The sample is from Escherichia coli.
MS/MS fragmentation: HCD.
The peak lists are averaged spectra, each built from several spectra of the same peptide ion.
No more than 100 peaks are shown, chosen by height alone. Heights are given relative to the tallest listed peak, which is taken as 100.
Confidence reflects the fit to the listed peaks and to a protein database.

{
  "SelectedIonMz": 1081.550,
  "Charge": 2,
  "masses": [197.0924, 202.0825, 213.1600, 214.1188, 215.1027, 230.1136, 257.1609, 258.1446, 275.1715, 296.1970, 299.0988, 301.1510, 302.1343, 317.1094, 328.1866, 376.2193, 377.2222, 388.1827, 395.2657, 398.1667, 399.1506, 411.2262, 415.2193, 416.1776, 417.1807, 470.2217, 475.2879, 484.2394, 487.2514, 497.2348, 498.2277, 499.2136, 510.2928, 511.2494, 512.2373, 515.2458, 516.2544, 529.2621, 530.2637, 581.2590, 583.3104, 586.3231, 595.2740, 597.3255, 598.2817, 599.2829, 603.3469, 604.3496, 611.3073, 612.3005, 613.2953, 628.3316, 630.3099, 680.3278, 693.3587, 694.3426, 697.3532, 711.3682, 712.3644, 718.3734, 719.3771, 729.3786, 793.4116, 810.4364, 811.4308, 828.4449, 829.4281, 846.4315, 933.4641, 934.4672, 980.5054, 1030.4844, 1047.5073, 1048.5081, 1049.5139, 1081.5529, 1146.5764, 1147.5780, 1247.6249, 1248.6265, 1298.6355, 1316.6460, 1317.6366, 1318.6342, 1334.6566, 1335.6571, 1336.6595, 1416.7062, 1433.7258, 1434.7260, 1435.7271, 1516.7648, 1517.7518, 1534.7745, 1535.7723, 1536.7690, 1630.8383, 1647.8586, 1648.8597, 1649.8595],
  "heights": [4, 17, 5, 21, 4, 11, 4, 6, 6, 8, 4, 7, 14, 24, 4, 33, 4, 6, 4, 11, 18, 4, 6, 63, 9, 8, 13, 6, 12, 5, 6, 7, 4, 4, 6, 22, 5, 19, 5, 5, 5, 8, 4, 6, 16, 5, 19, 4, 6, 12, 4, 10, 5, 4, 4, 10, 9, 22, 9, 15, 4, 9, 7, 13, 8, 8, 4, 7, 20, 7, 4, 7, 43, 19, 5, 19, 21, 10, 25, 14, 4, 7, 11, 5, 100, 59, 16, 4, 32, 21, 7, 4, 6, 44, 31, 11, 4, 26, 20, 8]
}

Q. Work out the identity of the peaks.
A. 275.1715: y2, 376.2193: y3, 475.2879: y4, 603.3469: y5, 718.3734: y6, 846.4315: y7, 933.4641: y8, 1047.5073: y9, 1146.5764: y10, 1247.6249: y11, 1334.6566: y12, 1433.7258: y13, 1534.7745: y14, 1647.8586: y15, 214.1188: b2, 301.1510: b3, 416.1776: b4, 515.2458: b5, 628.3316: b6, 729.3786: b7, 828.4449: b8, 257.1609: y2-H2O, 258.1446: y2-NH3, 586.3231: y5-NH3, 1030.4844: y9-NH3, 1317.6366: y12-NH3, 1416.7062: y13-NH3, 1516.7648: y14-H2O, 1517.7518: y14-NH3, 1630.8383: y15-NH3, 197.0924: b2-NH3, 398.1667: b4-H2O, 399.1506: b4-NH3, 497.2348: b5-H2O, 611.3073: b6-NH3, 711.3682: b7-H2O, 810.4364: b8-H2O, 388.1827: a4, 487.2514: a5, 1081.5529: precursor++, 202.0825: int NS, 213.1600: int VL, 215.1027: int DV, 230.1136: int TQ, 299.0988: int NSD-H2O, 302.1343: int SDV, 317.1094: int NSD, 328.1866: int DVL, 415.2193: int SDVL, 377.2222: y3 M+1, 417.1807: b4 M+1, 516.2544: b5 M+1, 604.3496: y5 M+1, 712.3644: b7-H2O M+1, 719.3771: y6 M+1, 811.4308: b8-H2O M+1, 934.4672: y8 M+1, 1048.5081: y9 M+1, 1049.5139: y9 M+2, 1147.5780: y10 M+1, 1248.6265: y11 M+1, 1318.6342: y12-NH3 M+1, 1335.6571: y12 M+1, 1336.6595: y12 M+2, 1434.7260: y13 M+1, 1435.7271: y13 M+2, 1535.7723: y14 M+1, 1536.7690: y14 M+2, 1648.8597: y15 M+1, 1649.8595: y15 M+2

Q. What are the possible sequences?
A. VNSDVLTVSTVNSQDQVTQK
ID confidence: confident
Next best: n/a

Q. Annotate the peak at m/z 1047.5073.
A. What appears at m/z 1047.5073 is y9, namely the last 9 residues (NSQDQVTQK), charge 1+.

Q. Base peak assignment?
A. Ion y12 is the peak at m/z 1334.6566: the last 12 residues (STVNSQDQVTQK), charge 1+.